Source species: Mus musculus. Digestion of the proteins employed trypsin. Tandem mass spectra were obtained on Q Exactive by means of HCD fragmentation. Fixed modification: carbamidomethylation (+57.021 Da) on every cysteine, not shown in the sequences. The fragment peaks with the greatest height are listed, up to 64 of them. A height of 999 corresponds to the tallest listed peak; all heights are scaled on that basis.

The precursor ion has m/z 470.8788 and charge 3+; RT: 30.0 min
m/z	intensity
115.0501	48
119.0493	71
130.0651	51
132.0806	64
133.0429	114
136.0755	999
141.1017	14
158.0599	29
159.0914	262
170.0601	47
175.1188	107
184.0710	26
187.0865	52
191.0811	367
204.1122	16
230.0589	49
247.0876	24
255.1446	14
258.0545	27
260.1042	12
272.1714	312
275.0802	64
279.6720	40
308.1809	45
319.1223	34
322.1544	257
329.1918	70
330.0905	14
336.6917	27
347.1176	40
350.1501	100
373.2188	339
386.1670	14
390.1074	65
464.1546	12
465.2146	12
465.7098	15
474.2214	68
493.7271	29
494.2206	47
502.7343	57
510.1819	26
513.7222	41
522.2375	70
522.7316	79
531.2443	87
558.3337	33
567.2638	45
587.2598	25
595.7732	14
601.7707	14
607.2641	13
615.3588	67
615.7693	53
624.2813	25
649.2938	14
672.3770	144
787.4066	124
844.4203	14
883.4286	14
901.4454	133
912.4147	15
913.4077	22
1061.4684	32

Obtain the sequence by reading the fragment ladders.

Precursor record: m/z 470.8788 | charge 3+ | neutral mass 1409.615 Da.

The y ladder begins at 19.018 (water plus a proton) and is read from the C-terminus:
y1 175.1188: +156.1010 = R
y2 272.1714: +97.0526 = P
y3 373.2188: +101.0474 = T
y 615.3588: +242.1400 = possibly E + L/I, or K + N (order not shown)
y 672.3770: +57.0182 = G
y 787.4066: +115.0296 = D
y 901.4454: +114.0388 = N
y 1061.4684: +160.0230 = C(+57.02)
Gap from the last y ion to MH+: 349.15 = possibly W + Y (order not shown)

Take a proton (1.007) as the start and read the b series from the N-terminus:
b2 350.1501: +349.1428 = possibly W + Y (order not shown)
b3 510.1819: +160.0318 = C(+57.02)

So far the sequence reads [349.1428 Da]CNDG[242.1400 Da]TPR, with masses in place of the unread parts.

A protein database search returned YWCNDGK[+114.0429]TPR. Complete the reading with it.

349.1428: YW, 349.143 by calculation
242.1400: K[+114.0429], 242.138 by calculation
The peptide's calculated mass is 1409.615 Da.

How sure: 0.99
Fragment annotation:
* 133.04 = immonium C(cam)
* 136.08 = immonium Y
* 159.09 = immonium W
* 175.12 = y1
* 247.09 = int CN-CO
* 255.14 = y2-NH3
* 272.17 = y2
* 275.08 = int CN
* 308.18 = y4++
* 319.12 = int WC-CO
* 322.15 = a2
* 336.69 = y5++
* 347.12 = int WC
* 350.15 = b2
* 373.22 = y3
* 390.11 = int CND
* 510.18 = b3
* 522.24 = y8-H2O++
* 522.73 = y8-NH3++
* 531.24 = y8++
* 615.36 = y4
* 615.77 = y9-NH3++
* 624.28 = y9++
* 672.38 = y5
* 787.41 = y6
* 883.43 = y7-H2O
* 901.45 = y7
* 1061.47 = y8